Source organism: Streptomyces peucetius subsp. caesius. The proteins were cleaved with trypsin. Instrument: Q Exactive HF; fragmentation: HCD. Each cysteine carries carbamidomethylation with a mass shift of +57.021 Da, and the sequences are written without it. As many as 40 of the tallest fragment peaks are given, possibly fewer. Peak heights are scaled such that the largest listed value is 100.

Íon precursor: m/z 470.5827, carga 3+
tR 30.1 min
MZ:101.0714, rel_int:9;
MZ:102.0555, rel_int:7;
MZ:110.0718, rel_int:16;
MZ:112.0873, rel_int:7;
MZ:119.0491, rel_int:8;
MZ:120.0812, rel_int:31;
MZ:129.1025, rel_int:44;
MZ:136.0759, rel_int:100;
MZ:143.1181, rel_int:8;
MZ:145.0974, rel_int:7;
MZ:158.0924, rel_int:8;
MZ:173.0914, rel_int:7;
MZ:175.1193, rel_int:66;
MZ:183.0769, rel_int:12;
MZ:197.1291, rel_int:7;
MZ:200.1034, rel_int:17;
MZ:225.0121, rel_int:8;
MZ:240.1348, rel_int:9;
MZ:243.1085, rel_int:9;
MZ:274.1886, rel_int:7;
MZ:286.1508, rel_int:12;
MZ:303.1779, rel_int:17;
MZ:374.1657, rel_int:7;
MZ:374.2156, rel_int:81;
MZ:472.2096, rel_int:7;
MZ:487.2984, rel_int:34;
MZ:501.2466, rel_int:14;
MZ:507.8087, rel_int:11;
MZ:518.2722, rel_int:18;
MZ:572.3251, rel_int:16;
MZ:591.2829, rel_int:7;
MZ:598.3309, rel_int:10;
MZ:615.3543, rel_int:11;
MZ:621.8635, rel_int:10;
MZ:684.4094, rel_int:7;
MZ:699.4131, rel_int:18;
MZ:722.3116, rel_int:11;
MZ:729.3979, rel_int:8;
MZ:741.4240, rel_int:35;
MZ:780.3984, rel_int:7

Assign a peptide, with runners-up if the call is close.
KQNFYNQLAQR - 0.99

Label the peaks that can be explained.
175.1193 (y1) | 303.1779 (y2) | 374.2156 (y3) | 487.2984 (y4) | 615.3543 (y5) | 729.3979 (y6) | 518.2722 (b4) | 158.0924 (y1-NH3) | 286.1508 (y2-NH3) | 598.3309 (y5-NH3) | 240.1348 (b2-NH3) | 501.2466 (b4-NH3) | 200.1034 (internal AQ) | 243.1085 (internal QN) | 101.0714 (imm. Q) | 112.0873 (imm. R-NH3) | 120.0812 (imm. F) | 136.0759 (imm. Y)

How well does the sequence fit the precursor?
The deviation from the calculated m/z of 470.5810 is +3.6 ppm.

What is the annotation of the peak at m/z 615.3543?
You are looking at y5 at m/z 615.3543, which corresponds to the last 5 residues (QLAQR), charge 1+.